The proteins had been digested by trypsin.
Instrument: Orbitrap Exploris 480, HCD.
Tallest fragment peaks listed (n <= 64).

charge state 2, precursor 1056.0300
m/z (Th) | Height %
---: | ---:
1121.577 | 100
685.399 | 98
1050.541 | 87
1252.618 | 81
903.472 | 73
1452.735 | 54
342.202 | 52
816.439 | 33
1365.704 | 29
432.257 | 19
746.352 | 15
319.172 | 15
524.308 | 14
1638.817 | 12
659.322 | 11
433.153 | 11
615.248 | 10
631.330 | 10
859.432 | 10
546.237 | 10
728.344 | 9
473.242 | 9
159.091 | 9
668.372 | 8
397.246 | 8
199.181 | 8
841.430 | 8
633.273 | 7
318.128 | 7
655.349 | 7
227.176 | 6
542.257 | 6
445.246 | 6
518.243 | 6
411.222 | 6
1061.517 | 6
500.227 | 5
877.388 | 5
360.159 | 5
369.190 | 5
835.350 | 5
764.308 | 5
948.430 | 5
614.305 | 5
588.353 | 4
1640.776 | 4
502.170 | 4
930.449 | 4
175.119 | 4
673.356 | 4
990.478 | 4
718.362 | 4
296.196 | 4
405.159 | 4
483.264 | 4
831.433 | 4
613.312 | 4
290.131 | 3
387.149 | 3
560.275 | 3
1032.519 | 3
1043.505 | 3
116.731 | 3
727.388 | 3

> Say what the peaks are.
175.119 y1 +R | 319.172 y3 +GS | 432.257 y4 +L | 685.399 y7 +PGV | 816.439 y8 +M | 903.472 y9 +S | 1050.541 y10 +F | 1121.577 y11 +A | 1252.618 y12 +M | 1365.704 y13 +L | 1452.735 y14 +S | 1638.817 y15 +W | 227.176 b2 +LL | 342.202 b3 +D | 473.242 b4 +M | 659.322 b5 +W | 746.352 b6 +S | 859.432 b7 +L | 990.478 b8 +M | 1061.517 b9 +A | 668.372 y7-NH3 | 718.362 y14-NH3^2+ | 728.344 b6-H2O | 841.430 b7-H2O | 1043.505 b9-H2O | 199.181 a2 | 445.246 a4 | 631.330 a5 | 290.131 int. MW-CO | 318.128 int. MW | 360.159 int. LDM | 387.149 int. MWS-H2O | 405.159 int. MWS | 433.153 int. DMW | 518.243 int. MWSL | 546.237 int. LDMW | 159.091 imm. W

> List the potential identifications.
* LLDMWSLMAFSMPGVLGSR (prob. 99%)

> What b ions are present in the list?
b2, b3, b4, b5, b6, b7, b8 and b9.

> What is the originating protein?
Non-specific serine/threonine protein kinase (Amuc_1769, B2UMN1), residues 868 to 886.

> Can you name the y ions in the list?
y1, y3, y4, y7, y8, y9, y10, y11, y12, y13, y14 and y15.